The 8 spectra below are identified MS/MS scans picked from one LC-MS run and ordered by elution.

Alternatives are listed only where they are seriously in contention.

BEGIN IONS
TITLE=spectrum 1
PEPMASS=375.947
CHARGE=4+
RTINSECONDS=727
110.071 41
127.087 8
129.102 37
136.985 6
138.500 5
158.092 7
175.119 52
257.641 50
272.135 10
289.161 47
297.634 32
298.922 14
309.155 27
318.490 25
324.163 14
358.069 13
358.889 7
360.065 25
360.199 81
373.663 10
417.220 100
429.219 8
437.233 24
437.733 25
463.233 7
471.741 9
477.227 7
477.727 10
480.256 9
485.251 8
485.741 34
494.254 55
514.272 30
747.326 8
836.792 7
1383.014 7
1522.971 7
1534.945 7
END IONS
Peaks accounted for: y1 +R = 175.119 | y2 +N = 289.161 | y3 +A = 360.199 | y4 +G = 417.220 | y5 +P = 514.272 | y5++ = 257.641 | b3+++ +KLH = 127.087 | b7++ = 437.233 | b8++ +N = 494.254 | y1-NH3 = 158.092 | y2-NH3 = 272.135 | b8-H2O++ = 485.251 | b8-NH3++ = 485.741 | imm H = 110.071 | b7++ iso1 = 437.733
Sequence: KLHELHDNPGANR (confidence 99%)
Modified residues: none; Protein: Large ribosomal subunit protein uL15 (rplO, A1B047); Position in protein: 2-14

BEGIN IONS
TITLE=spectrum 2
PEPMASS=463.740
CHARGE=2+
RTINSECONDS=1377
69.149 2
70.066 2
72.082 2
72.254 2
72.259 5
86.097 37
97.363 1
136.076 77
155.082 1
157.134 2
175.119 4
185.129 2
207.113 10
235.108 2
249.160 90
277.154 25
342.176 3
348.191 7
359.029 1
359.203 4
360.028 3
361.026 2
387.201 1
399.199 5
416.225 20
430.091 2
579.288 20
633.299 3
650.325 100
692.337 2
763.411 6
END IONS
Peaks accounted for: y1 +R = 175.119 | y3 +PS = 359.203 | y4 +G = 416.225 | y5 +Y = 579.288 | y6 +A = 650.325 | y7 +I = 763.411 | b2 +YI = 277.154 | b3 +A = 348.191 | y3-NH3 = 342.176 | y4-NH3 = 399.199 | y6-NH3 = 633.299 | a2 = 249.160 | internal GP = 155.082 | internal IA-CO = 157.134 | internal IA = 185.129 | internal AY-CO = 207.113 | internal AY = 235.108 | imm P = 70.066 | imm L/I = 86.097 | imm Y = 136.076
Sequence: YIAYGPSR (confidence 99%)
Modified residues: none; Protein: Polyamine ABC trasnporter, periplasmic polyamine-binding protein (Pden_2151, A1B3Z9); Position in protein: 296-303

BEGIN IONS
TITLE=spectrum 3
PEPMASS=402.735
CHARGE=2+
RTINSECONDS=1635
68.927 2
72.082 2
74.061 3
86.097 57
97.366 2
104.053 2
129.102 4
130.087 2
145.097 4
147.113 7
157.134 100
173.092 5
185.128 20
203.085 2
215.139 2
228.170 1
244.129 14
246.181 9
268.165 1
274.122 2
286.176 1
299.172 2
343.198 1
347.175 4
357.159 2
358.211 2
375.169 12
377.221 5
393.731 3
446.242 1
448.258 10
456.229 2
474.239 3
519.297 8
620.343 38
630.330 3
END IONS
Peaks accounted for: y1 +K = 147.113 | y2 +V = 246.181 | y3 +M = 377.221 | y4 +A = 448.258 | y5 +A = 519.297 | y6 +T = 620.343 | b2 +AI = 185.128 | b3 +T = 286.176 | y1-H2O = 129.102 | y1-NH3 = 130.087 | y2-H2O = 228.170 | y7-H2O++ = 358.211 | b3-H2O = 268.165 | a2 = 157.134 | prec-H2O++ = 393.731 | internal TA-CO = 145.097 | internal TA = 173.092 | internal AM = 203.085 | internal IT = 215.139 | internal TAA = 244.129 | internal AAM = 274.122 | internal TAAM = 375.169 | imm V = 72.082 | imm T = 74.061 | imm L/I = 86.097 | imm M = 104.053
Sequence: AITAAMVK (confidence 99%)
Modified residues: none; Protein: Elongation factor Ts (tsf, A1B8E8); Position in protein: 2-9

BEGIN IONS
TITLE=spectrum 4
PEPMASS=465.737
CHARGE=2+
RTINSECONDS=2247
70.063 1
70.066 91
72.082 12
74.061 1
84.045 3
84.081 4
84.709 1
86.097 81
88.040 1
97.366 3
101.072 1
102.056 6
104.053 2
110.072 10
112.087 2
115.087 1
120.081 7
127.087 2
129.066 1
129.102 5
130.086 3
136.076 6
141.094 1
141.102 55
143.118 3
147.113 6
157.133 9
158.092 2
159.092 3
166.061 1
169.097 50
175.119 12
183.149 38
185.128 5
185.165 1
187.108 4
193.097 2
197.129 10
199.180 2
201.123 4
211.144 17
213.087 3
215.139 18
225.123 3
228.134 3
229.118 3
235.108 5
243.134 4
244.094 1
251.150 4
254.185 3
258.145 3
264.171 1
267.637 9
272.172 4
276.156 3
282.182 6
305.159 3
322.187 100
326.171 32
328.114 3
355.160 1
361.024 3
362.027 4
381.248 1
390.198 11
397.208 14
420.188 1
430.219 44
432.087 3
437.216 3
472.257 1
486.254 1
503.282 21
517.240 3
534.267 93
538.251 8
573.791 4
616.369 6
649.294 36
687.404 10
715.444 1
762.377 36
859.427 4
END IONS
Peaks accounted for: y1 +R = 175.119 | y2 +F = 322.187 | y3 +D = 437.216 | y4 +P = 534.267 | y4++ = 267.637 | y5 +D = 649.294 | y6 +L = 762.377 | y7 +P = 859.427 | y7++ = 430.219 | b2 +AP = 169.097 | b3 +L = 282.182 | b4 +D = 397.208 | y1-NH3 = 158.092 | y2-NH3 = 305.159 | y3-NH3 = 420.188 | y4-NH3 = 517.240 | b3-H2O = 264.171 | a2 = 141.102 | a3 = 254.185 | internal PL-CO = 183.149 | internal LD-CO = 201.123 | internal PL = 211.144 | internal DP = 213.087 | internal LD = 229.118 | internal PLD = 326.171 | internal DPD = 328.114 | internal PLDPD = 538.251 | imm P = 70.066 | imm L/I = 86.097 | imm D = 88.040 | imm R-NH3 = 112.087 | imm F = 120.081
Sequence: APLDPDFR (confidence 99%)
Modified residues: none; Protein: Putative phosphohistidine phosphatase, SixA (Pden_0881, A1B0E8); Position in protein: 128-135

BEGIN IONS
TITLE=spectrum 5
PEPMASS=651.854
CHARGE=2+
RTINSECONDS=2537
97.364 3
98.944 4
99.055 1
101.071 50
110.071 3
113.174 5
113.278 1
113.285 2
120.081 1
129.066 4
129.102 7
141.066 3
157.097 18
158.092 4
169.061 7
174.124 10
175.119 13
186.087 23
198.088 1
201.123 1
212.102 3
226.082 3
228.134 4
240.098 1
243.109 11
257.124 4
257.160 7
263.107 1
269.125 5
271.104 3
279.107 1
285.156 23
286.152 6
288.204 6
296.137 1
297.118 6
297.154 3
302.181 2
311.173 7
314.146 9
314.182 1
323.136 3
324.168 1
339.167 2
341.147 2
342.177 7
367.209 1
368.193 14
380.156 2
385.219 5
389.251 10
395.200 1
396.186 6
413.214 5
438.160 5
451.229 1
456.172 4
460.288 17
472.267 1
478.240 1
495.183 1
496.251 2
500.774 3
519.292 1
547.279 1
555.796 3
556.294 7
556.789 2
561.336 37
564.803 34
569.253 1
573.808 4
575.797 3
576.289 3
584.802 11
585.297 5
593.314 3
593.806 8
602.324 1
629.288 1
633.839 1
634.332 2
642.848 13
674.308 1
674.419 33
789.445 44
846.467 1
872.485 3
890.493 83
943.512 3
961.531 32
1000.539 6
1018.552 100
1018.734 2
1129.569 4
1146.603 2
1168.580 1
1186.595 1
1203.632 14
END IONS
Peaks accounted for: y1 +R = 175.119 | y2 +L = 288.204 | y3 +T = 389.251 | y4 +A = 460.288 | y5 +T = 561.336 | y6 +L = 674.419 | y7 +D = 789.445 | y8 +T = 890.493 | y9 +A = 961.531 | y10 +G = 1018.552 | y11 +Q = 1146.603 | y11++ = 573.808 | y12 +G = 1203.632 | y12++ = 602.324 | b2 +VG = 157.097 | b3 +Q = 285.156 | b4 +G = 342.177 | b5 +A = 413.214 | b7 +TD = 629.288 | y1-NH3 = 158.092 | y8-H2O = 872.485 | y9-H2O = 943.512 | y9-H2O++ = 472.267 | y10-H2O = 1000.539 | y10-H2O++ = 500.774 | y11-H2O++ = 564.803 | y12-NH3 = 1186.595 | y12-H2O++ = 593.314 | y12-NH3++ = 593.806 | b4-H2O = 324.168 | b5-H2O = 395.200 | b5-NH3 = 396.186 | b6-H2O = 496.251 | a2 = 129.102 | a3 = 257.160 | a4 = 314.182 | a5 = 385.219 | prec-H2O++ = 642.848 | internal GA = 129.066 | internal GQ = 186.087 | internal GQG = 243.109 | internal QGA = 257.124 | internal GQGA = 314.146 | imm Q = 101.071
Sequence: VGQGATDLTATLR (confidence 99%)
Modified residues: none; Protein: Translocation and assembly module TamB C-terminal domain-containing protein (Pden_2678, A1B5H1); Position in protein: 897-909

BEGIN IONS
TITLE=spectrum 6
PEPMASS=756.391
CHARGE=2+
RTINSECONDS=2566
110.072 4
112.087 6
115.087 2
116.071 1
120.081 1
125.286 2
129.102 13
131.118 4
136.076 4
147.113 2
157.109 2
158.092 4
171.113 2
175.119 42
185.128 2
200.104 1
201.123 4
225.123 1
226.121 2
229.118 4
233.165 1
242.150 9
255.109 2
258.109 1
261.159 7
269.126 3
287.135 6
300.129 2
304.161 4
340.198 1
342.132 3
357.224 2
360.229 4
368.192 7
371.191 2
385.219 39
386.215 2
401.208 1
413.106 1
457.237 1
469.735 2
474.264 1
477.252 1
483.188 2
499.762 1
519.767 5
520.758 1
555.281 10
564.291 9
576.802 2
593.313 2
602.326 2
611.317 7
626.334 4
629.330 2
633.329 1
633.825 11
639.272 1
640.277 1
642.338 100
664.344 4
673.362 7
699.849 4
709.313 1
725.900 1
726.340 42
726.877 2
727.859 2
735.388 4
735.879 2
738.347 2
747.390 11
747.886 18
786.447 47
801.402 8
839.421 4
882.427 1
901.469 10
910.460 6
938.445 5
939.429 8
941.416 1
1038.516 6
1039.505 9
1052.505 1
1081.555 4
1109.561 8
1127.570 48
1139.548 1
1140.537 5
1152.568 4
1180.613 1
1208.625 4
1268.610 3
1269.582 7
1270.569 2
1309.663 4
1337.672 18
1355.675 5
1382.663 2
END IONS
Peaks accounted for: y1 +R = 175.119 | y2 +E = 304.161 | y4 +AV = 474.264 | y5 +Q = 602.326 | y6 +A = 673.362 | y7 +L = 786.447 | y8 +D = 901.469 | y10 +PE = 1127.570 | y10++ = 564.291 | y11++ +R = 642.338 | y12++ +D = 699.849 | b2 +ID = 229.118 | b3 +R = 385.219 | b5 +PE = 611.317 | b6 +D = 726.340 | b7 +L = 839.421 | b8 +A = 910.460 | b9 +Q = 1038.516 | b9++ = 519.767 | b10 +A = 1109.561 | b10++ = 555.281 | b11 +V = 1208.625 | b12 +E = 1337.672 | y1-H2O = 157.109 | y1-NH3 = 158.092 | y2-NH3 = 287.135 | y4-NH3 = 457.237 | y11-H2O++ = 633.329 | y11-NH3++ = 633.825 | b3-NH3 = 368.192 | b6-NH3 = 709.313 | a2 = 201.123 | a3 = 357.224 | a10 = 1081.555 | prec-H2O++ = 747.390 | prec-NH3++ = 747.886 | internal AV = 171.113 | internal LA = 185.128 | internal AQ = 200.104 | internal PED = 342.132 | imm R-NH3 = 112.087
Sequence: IDRPEDLAQAVER (confidence 99%)
Modified residues: none; Protein: ATP-dependent carboxylate-amine ligase domain protein, ATP-grasp (Pden_3552, A1B7X8); Position in protein: 155-167

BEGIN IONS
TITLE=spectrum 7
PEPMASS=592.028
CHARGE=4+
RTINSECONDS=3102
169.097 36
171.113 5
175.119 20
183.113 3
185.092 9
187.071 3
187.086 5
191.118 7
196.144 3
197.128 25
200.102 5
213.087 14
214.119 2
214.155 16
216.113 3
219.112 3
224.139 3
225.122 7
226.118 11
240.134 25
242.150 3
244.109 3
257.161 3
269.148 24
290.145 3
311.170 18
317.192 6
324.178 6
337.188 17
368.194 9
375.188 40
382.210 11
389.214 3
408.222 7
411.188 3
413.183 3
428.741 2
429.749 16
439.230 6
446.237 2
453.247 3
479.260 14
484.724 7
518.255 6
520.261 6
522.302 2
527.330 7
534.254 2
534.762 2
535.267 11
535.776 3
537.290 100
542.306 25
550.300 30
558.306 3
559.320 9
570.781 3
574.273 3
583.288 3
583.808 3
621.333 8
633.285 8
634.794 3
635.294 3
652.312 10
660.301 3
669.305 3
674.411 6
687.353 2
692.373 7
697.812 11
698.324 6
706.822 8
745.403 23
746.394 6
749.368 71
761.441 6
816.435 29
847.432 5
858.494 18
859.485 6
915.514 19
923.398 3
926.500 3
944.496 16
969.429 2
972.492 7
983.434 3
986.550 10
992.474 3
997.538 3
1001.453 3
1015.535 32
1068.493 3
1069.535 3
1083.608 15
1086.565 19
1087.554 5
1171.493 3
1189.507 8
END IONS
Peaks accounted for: y1 +R = 175.119 | y4 +PQH = 537.290 | y4++ = 269.148 | y5 +D = 652.312 | y6 +P = 749.368 | y6++ = 375.188 | y8 +GW = 992.474 | b2 +QL = 242.150 | y4-NH3 = 520.261 | y5-NH3 = 635.294 | b2-H2O = 224.139 | b2-NH3 = 225.122 | b4-NH3 = 413.183 | b8-H2O++ = 411.188 | b9-NH3 = 969.429 | b9-H2O++ = 484.724 | b10-NH3 = 1068.493 | b10-H2O++ = 534.254 | b12-H2O++ = 634.794 | b14-H2O++ = 706.822 | a2 = 214.155
Sequence: QLGMANSHFVNSSGWPDPQHR (confidence 90%)
Modified residues: none; Protein: serine-type D-Ala-D-Ala carboxypeptidase (Pden_2143, A1B3Z1); Position in protein: 142-162
Looks chimeric with: AAPAPAAAAPAGPSAETILK, charge 3, m/z 592.33; its peaks: b3 = 240.134 | b4 = 311.170 | b5 = 408.222 | b6 = 479.260 | b7 = 550.300 | b8 = 621.333 | y6 = 674.411 | b9 = 692.373 | y7 = 761.441 | y8 = 858.494 | y9 = 915.514 | y10 = 986.550 | y11 = 1083.608

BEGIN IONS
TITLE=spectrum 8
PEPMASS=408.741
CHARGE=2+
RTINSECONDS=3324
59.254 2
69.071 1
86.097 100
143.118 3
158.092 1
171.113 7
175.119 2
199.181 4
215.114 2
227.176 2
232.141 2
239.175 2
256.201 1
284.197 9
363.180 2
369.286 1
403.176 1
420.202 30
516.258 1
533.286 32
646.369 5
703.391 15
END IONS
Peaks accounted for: y1 +R = 175.119 | y2 +G = 232.141 | y3 +M = 363.180 | y4 +G = 420.202 | y5 +L = 533.286 | y6 +I = 646.369 | y7 +G = 703.391 | b2 +LG = 171.113 | b3 +I = 284.197 | y1-NH3 = 158.092 | y2-NH3 = 215.114 | y4-NH3 = 403.176 | y5-NH3 = 516.258 | a2 = 143.118 | a3 = 256.201 | internal IL-CO = 199.181 | internal IL = 227.176 | imm L/I = 86.097
Sequence: LGILGMGR (confidence 99%)
Modified residues: none; Protein: Glyoxylate reductase (Pden_1941, A1B3E0); Position in protein: 161-168

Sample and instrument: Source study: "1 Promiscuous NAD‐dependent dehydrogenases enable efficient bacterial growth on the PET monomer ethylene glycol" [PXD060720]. The analysed material came from Paracoccus denitrificans SD1. The study asks which enzymes let Paracoccus denitrificans grow on the PET monomer ethylene glycol. Label-free whole-cell proteomics compared cells grown on ethylene glycol with cells grown on glyoxylate, and also profiled laboratory-evolved strains grown on ethylene glycol. The sample: material: cells. The peptides come from proteins digested with trypsin. The mass spectrometer used was Orbitrap Exploris 480, with HCD as the fragmentation method.